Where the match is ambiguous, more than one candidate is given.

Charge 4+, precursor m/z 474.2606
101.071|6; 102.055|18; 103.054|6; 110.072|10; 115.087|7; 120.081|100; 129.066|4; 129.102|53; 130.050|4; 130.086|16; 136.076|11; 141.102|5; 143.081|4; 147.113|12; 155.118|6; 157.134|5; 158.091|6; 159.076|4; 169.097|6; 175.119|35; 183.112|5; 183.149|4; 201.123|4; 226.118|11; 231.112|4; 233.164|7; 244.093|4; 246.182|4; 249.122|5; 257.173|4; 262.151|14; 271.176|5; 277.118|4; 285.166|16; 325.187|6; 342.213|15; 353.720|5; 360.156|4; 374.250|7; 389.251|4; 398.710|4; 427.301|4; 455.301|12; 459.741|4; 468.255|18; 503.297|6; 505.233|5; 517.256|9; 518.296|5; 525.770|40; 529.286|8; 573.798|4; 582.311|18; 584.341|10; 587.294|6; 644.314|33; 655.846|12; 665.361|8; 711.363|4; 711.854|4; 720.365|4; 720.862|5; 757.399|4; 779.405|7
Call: KAAALEFLN[Deamidated]RFEEAKR
ID confidence: 99%
Mods: deamidation on N9
Chemical formula: C85H136N24O25
Precursor mass error: +1.3 ppm
Bond coverage: 11 of 15
Protein: Stress-induced-phosphoprotein 1 (STIP1, P31948)
Species: Homo sapiens
Residues the ladder does not order: K1-A3, F11-E12, A14-K15
Peaks accounted for: 102.055 -> Imm-E, 115.087 -> int(AA-CO), 120.081 -> Imm-F, 143.081 -> int(AA), 158.091 -> y1-NH3+, 175.119 -> y1+, 183.112 -> b2-NH3+, 249.122 -> int(EF-CO), 271.176 -> b3+, 277.118 -> int(EF), 325.187 -> b4-NH3+, 342.213 -> b4+, 374.250 -> y3+, 427.301 -> a5+, 455.301 -> b5+, 459.741 -> y7-NH3++, 468.255 -> y7++, 503.297 -> y4+, 517.256 -> y8-NH3++, 525.770 -> y8++, 573.798 -> y9-NH3++, 582.311 -> y9++, 584.341 -> b6+, 655.846 -> y10++, 711.363 -> y11-H2O++, 711.854 -> y11-NH3++, 720.365 -> y11++, 720.862 -> y11++ M+1, 779.405 -> y6+

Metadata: Organism: Homo sapiens. Sample conditions: strain: HUVEC (primary human umbilical vein endothelial cells); material: endothelial cells; treatment: interleukin 1-beta; extract: cytoplasmic fraction; method: Q Exactive, data-dependent acquisition, label-free. Digestion enzyme: trypsin. Ion dissociation was performed by HCD.